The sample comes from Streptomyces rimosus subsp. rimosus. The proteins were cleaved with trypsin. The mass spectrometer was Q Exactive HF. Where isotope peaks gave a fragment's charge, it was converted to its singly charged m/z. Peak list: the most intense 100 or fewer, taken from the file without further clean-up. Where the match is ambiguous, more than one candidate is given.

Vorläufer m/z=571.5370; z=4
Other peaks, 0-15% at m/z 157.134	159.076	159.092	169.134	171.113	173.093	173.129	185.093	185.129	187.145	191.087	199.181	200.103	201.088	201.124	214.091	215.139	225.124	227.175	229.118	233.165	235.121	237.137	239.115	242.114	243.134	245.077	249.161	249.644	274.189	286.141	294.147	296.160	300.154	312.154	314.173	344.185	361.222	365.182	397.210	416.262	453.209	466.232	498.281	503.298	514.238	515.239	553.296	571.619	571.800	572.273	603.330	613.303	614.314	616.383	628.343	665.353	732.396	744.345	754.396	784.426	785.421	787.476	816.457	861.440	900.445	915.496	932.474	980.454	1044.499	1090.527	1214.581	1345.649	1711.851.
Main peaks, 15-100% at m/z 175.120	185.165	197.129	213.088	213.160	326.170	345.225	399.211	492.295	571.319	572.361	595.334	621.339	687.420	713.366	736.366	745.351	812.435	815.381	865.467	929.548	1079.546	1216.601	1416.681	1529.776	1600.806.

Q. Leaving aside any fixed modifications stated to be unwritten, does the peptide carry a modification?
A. Yes. Reportable: cyclisation to pyroglutamate on the N-terminus.

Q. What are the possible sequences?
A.
1. [Gln->pyro-Glu]-QISATAQALAEHFAEHPHVSR (secure)

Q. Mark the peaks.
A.
175.120  y1+
197.129  a2+
225.124  b2+
249.644  y4++
294.147  b3-H2O+
296.160  internal LAE-H2O
312.154  b3+
314.173  internal LAE
361.222  y3+
365.182  b4-H2O+
466.232  b5-H2O+
498.281  y4+
595.334  y5+
732.396  y6+
736.366  b8-H2O+
861.440  y7+
900.445  y16++
932.474  y8+
1079.546  y9+
1216.601  y10+
1345.649  y11+
1416.681  y12+
1529.776  y13+
1600.806  y14+
1711.851  y15-NH3+

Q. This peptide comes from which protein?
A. Cystathionine gamma-synthase (metB3, A0ABY3ZDI7), residues 277 to 297.

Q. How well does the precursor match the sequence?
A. Referenced to the computed m/z of 571.5371, the error is -0.1 ppm.

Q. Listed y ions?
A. y1, y3, y4, y5, y6, y7, y8, y9, y10, y11, y12, y13, y14 and y16.

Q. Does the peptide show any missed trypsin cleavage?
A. It has none.